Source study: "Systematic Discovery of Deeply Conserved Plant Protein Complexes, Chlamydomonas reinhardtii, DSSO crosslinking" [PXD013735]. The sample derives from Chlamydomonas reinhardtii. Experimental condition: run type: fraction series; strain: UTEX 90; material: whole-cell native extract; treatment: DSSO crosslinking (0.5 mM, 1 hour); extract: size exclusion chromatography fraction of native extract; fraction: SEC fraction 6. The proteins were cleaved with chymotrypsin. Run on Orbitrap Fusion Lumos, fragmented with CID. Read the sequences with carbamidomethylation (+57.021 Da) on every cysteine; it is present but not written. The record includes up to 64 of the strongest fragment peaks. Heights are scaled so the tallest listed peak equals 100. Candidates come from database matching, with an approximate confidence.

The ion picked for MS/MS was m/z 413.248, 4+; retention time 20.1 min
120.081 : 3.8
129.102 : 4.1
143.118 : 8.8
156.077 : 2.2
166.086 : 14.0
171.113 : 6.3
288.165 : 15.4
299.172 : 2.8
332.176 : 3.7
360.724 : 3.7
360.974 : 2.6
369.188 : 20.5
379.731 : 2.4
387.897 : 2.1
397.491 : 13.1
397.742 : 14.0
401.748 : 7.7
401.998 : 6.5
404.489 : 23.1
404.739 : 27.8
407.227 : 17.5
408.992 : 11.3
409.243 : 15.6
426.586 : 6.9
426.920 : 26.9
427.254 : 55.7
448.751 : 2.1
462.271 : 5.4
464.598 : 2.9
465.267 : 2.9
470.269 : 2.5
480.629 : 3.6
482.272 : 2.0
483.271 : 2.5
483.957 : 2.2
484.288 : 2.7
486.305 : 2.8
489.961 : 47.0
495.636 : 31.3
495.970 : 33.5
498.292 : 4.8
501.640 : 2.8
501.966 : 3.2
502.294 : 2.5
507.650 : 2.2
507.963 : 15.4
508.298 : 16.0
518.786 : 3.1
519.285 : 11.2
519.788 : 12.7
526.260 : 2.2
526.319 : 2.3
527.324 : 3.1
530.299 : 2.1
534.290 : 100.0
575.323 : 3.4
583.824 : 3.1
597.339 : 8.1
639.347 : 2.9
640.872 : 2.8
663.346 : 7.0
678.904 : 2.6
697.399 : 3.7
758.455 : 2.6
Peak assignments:
166.086	y1 +F
597.339	y5
299.172	y5^2+
462.271	y8^2+ +PTK
526.319	y9^2+ +K
640.872	y11^2+ +TQ
470.269	y12^3+ +Q
507.963	y13^3+ +I
527.324	b9^2+
495.636	b13^3+
404.739	y7-H2O^2+
408.992	prec-NH3^4+
120.081	imm(F)
409.243	prec-NH3^4+ iso1
495.970	b13^3+ iso1
508.298	y13^3+ iso1
Best candidate: KIQTQKPTKGKFVF (secure)
Modified residues: none
Calculated mass: 1648.9665 Da
Cleavages seen: 7 of 13
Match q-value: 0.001
Organism: Chlamydomonas reinhardtii
Observed mass: 1648.963 Da
Residues whose order the peaks leave open: T4-Q5, P7-K9, G10-V13